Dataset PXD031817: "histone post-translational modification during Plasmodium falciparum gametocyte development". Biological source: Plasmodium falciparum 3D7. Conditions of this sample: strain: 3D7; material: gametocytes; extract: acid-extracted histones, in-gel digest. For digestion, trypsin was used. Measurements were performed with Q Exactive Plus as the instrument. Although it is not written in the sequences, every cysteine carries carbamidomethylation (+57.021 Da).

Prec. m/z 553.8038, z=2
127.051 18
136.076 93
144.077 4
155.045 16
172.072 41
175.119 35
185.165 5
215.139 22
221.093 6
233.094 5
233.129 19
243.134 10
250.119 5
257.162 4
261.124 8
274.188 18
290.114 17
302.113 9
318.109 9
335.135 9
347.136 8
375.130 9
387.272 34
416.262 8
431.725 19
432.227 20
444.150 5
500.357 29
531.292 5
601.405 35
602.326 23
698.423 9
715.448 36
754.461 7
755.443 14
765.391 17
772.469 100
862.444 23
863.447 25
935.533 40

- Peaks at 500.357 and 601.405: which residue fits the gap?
  The match is threonine (T): gap 101.048, residue mass 101.048.

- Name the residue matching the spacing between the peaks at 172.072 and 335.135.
  Taking the difference yields 163.063, in agreement with tyrosine (Y), residue mass 163.063.

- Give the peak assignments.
  Imm-Y at 136.076; a2 at 144.077; b2-NH3 at 155.045; b2 at 172.072; y1 at 175.119; internal-TI at 215.139; internal-YG at 221.093; y2-NH3 at 257.162; y2 at 274.188; b3-NH3 at 318.109; b3 at 335.135; b4-NH3 at 375.130; y3 at 387.272; y4 at 500.357; y5 at 601.405; y6-NH3 at 698.423; y6 at 715.448; y7-H2O at 754.461; y7-NH3 at 755.443; y7 at 772.469; y8 at 935.533

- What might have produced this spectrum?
  GNYGNTILVR
Confidence in the match: 0.99

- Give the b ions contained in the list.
  b2 and b3.

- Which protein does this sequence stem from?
  non-specific serine/threonine protein kinase (PF3D7_0719200, C0H4N8), residues 13 to 22.